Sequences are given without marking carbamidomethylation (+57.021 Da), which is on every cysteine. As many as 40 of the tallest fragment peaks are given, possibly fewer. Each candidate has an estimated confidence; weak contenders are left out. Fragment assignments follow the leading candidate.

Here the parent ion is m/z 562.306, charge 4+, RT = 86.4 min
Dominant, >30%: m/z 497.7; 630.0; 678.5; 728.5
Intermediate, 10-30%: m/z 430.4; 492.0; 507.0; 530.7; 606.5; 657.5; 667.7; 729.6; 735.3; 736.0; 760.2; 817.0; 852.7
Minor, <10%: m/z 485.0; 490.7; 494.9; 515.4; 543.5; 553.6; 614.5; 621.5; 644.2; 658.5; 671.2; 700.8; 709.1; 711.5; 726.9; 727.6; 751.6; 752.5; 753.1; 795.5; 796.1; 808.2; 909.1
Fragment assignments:
y4: 430.4
y5: 543.5
y6: 657.5
y7: 728.5
y9 2+: 494.9
y13 2+: 709.1
y14 2+: 752.5
y15 2+: 817.0
b6: 614.5
b12 2+: 630.0
b13 2+: 678.5
b14 2+: 760.2
b15 2+: 795.5
b15 3+: 530.7
b16 2+: 852.7
b17 2+: 909.1
b17 3+: 606.5
y7-NH3: 711.5
y6 iso1: 658.5
y7 iso1: 729.6
Proposed sequence: KDSIAVESAKDNPYANLIAVK
P(correct): 99%
Modifications: none | Calculated monoisotopic mass: 2245.1954 Da | Intensity explained: 63% | Cleavages seen: 9 of 20 | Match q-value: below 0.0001 | Organism: Staphylococcus aureus | Precursor neutral mass: 2245.195 Da | Residues whose order the peaks leave open: K1-V6, A9-N12, I18-K21

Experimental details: The sample is from Staphylococcus aureus subsp. aureus str. Newman. Enzymatic digestion was performed using trypsin. Fragmentation | CID. Low-resolution MS/MS; allow 0.5 m/z on fragment masses.